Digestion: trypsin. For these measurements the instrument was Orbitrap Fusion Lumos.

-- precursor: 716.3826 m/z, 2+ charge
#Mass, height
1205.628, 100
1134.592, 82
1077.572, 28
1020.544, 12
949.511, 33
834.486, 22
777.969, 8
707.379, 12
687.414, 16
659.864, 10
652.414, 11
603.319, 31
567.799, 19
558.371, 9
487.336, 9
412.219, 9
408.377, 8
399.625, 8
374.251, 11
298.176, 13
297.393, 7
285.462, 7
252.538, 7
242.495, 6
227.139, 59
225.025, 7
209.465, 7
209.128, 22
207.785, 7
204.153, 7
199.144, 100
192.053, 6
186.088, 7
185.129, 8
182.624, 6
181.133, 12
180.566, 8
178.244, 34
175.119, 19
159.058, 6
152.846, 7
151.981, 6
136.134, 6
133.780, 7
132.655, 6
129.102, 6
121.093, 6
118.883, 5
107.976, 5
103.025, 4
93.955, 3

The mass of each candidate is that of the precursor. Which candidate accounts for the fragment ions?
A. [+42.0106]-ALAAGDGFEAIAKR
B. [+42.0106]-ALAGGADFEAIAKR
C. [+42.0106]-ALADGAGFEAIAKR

B.

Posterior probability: 85%
Labelled peaks:
m/z 175.119: y1
m/z 374.251: y3
m/z 487.336: y4
m/z 558.371: y5
m/z 687.414: y6
m/z 834.486: y7
m/z 949.511: y8
m/z 1020.544: y9
m/z 1077.572: y10
m/z 1134.592: y11
m/z 567.799: y11 2+
m/z 1205.628: y12
m/z 603.319: y12 2+
m/z 659.864: y13 2+
m/z 227.139: b2
m/z 298.176: b3
m/z 412.219: b5
m/z 209.128: b2-H2O
m/z 199.144: a2
m/z 707.379: parent-H2O 2+
m/z 185.129: internal LA
m/z 186.088: internal AGG